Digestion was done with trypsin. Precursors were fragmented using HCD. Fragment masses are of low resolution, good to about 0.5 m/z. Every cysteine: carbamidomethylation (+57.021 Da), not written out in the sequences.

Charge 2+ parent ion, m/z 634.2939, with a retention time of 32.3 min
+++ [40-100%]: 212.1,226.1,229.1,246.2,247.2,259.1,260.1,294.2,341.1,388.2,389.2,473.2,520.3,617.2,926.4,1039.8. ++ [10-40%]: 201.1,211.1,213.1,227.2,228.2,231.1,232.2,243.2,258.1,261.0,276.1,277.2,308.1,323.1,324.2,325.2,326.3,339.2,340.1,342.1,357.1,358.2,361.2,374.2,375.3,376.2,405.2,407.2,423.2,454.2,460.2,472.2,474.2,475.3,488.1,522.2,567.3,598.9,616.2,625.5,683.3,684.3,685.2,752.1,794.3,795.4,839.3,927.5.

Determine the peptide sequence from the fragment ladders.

A precursor at m/z 634.2939 with charge 2+ means a neutral mass of 1266.573 Da.

y series from the C-terminal end, starting value H2O + H+ (19.018):
y? 407.2: +388.2 = a gap (residues unknown)
y? 522.2: +115.0 = D
y? 752.1: +229.9 = a gap, perhaps D + D, or E + T, or M + V
y? 839.3: +87.2 = S
y? 926.4: +87.1 = S
y? 1039.8: +113.4 = L/I
Last y ion to MH+: 227.8 = a gap, perhaps D + L/I, or E + V, or M + P, or N + N

Together the steps give [227.8 Da]LSS[229.9 Da]D[388.2 Da], with each open stretch written as its mass. L = Leu or Ile.

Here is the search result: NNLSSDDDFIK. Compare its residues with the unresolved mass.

- NN: calculated 228.086, observed 227.8
- DD: calculated 230.054, observed 229.9
- FIK: calculated 388.247, observed 388.2
The whole peptide comes to 1266.573 Da, against 1266.573 measured.

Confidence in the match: 99%
Peak annotations: 201.1 (a2+), 211.1 (b2-H2O+), 212.1 (b2-NH3+), 229.1 (b2+), 243.2 (y2-NH3+), 324.2 (b3-H2O+), 389.2 (y3-H2O+), 407.2 (y3+), 520.3 (y9++), 522.2 (y4+), 625.5 (prec-H2O++), 752.1 (y6+), 839.3 (y7+), 926.4 (y8+), 927.5 (y8+ 13C), 1039.8 (y9+)